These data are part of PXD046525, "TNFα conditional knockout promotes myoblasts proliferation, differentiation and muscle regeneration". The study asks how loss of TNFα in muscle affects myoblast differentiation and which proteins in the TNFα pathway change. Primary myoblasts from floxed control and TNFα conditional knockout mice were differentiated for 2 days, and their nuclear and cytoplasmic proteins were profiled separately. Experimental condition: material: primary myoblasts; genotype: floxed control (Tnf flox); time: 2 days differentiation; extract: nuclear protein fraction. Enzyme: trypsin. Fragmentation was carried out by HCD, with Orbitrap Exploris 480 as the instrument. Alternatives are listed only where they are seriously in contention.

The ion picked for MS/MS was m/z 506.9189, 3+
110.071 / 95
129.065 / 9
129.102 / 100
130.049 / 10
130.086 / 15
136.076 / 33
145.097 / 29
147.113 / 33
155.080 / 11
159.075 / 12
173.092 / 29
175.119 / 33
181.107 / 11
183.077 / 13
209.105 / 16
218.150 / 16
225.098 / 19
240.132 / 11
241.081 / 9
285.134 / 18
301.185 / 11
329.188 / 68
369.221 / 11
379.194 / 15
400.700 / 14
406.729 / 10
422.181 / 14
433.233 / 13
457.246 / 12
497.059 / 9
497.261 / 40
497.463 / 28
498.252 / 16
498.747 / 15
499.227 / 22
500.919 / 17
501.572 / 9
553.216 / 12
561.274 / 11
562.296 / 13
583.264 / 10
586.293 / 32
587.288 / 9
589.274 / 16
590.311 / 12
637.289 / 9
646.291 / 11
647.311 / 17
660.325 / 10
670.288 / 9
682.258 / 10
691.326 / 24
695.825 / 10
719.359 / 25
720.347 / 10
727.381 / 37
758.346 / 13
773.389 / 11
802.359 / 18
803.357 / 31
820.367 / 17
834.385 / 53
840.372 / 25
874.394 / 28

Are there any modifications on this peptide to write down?
No.

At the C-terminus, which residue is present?
Lysine, written K.

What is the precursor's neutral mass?
(m/z − 1.00728) × 3 = 1517.735 Da.

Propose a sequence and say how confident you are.
  RKGDEVDGTDEVAK (confident, 99%)

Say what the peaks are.
y1-H2O (129.102); y1-NH3 (130.086); y1 (147.113); y2 (218.150); b5-NH3²⁺ (285.134); b7²⁺ (400.700); b4 (457.246); parent-H2O³⁺ (500.919); b5 (586.293); y11²⁺ (589.274); y7 (719.359); y8 (834.385)